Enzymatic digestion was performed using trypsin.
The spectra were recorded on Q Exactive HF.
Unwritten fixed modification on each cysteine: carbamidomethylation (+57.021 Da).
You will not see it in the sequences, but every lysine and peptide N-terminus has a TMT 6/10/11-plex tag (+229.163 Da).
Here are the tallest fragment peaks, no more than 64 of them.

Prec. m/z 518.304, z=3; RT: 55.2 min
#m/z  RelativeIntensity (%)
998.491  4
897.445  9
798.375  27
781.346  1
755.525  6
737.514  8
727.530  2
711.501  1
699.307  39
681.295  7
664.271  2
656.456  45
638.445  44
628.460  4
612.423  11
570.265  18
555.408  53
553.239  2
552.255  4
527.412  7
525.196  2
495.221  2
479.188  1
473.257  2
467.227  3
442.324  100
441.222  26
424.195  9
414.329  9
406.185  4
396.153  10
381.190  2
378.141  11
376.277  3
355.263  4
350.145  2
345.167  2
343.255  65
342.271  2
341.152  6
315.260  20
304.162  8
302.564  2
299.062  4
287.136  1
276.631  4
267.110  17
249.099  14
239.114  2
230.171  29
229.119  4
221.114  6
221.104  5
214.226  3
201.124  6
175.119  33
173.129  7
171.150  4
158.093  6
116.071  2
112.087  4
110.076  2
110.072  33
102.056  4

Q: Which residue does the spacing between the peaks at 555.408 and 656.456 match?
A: Between the peaks lies a gap of 101.048, matching threonine (T), for which the residue mass is 101.048.

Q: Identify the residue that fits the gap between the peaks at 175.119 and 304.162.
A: They sit 129.043 apart, and that matches glutamate (E) (residue mass 129.043).

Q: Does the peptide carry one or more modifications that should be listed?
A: The answer is no.

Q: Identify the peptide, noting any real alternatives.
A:
1. IVITVVEEHER | 99%

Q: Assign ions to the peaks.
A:
102.056  imm. E
110.072  imm. H
112.087  imm. R-NH3
158.093  y1-NH3
173.129  internal TV-CO
175.119  y1
201.124  internal TV
221.114  y3²⁺
229.119  internal VE
230.171  cleaved tag
239.114  internal EH-CO
249.099  internal EH-H2O
267.110  internal EH
276.631  y4-H2O²⁺
287.136  y2-NH3
304.162  y2
315.260  a1
341.152  y5-H2O²⁺
343.255  b1
378.141  internal EEH-H2O
396.153  internal EEH
414.329  a2
424.195  y3-NH3
441.222  y3
442.324  b2
495.221  internal VEEH
525.196  internal EEHE
527.412  a3
552.255  y4-H2O
553.239  y4-NH3
555.408  b3
570.265  y4
628.460  a4
638.445  b4-H2O
656.456  b4
681.295  y5-H2O
699.307  y5
727.530  a5
737.514  b5-H2O
755.525  b5
781.346  y6-NH3
798.375  y6
897.445  y7
998.491  y8